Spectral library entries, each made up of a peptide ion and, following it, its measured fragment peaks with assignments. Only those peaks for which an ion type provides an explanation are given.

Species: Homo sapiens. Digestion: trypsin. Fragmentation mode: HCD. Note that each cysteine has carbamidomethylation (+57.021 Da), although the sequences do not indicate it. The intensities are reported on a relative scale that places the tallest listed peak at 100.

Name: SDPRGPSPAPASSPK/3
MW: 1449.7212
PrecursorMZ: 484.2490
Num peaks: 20
129.102 69 y1-H2O
130.086 37 y1-NH3
141.103 22 int. PA-CO
147.113 56 y1
169.097 20 int. PA
175.071 25 a2
203.067 25 b2
226.155 13 y2-H2O
244.166 54 y2
293.664 49 y6^2+
397.692 7 b8^2+
398.197 7 b8^2+ 13C
433.208 7 b9^2+
489.265 14 y5
495.267 40 int. PRGPS
586.320 100 y6
624.838 60 y13^2+
657.355 7 y7
679.323 12 b7-H2O
697.324 20 b7
Match confidence: almost certain, 99%

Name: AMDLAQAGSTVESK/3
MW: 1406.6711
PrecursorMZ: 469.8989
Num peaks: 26
101.071 54 imm(Q)
104.053 21 imm(M)
129.066 25 int. AG
129.103 53 y1-H2O
130.087 32 y1-NH3
147.113 72 y1
173.129 32 int. TV-CO
175.090 100 a2
200.103 35 int. AQ
201.124 80 int. TV
203.085 35 b2
229.119 62 int. DL
234.145 74 y2
247.076 23 int. MD
300.156 28 int. DLA
318.112 82 b3
345.177 52 y3-H2O
363.188 28 y3
431.197 41 b4
462.259 39 y4
502.232 44 b5
563.302 36 y5
650.336 43 y6
707.356 94 y7
760.389 23 y8-H2O
778.398 78 y8
Match confidence: almost certain, 99%

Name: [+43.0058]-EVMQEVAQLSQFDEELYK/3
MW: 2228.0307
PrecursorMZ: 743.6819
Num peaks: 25
120.080 58 imm(F)
129.102 11 y1-H2O
136.075 36 imm(Y)
145.060 29 a1
147.113 29 y1
173.055 100 b1
173.128 10 int. LS-CO
200.102 11 int. AQ
201.123 35 int. LS
216.097 23 int. SQ
229.117 21 int. EV
243.134 10 int. EL
258.108 23 int. QE
272.123 56 b2
310.174 19 y2
389.146 25 int. MQE
488.215 10 int. VMQE
660.257 24 b5
681.339 24 y5
796.367 26 y6
943.438 52 y7
1071.504 24 b9
1158.535 54 b10
1271.613 20 y10
1470.690 19 y12
Match confidence: almost certain, 99%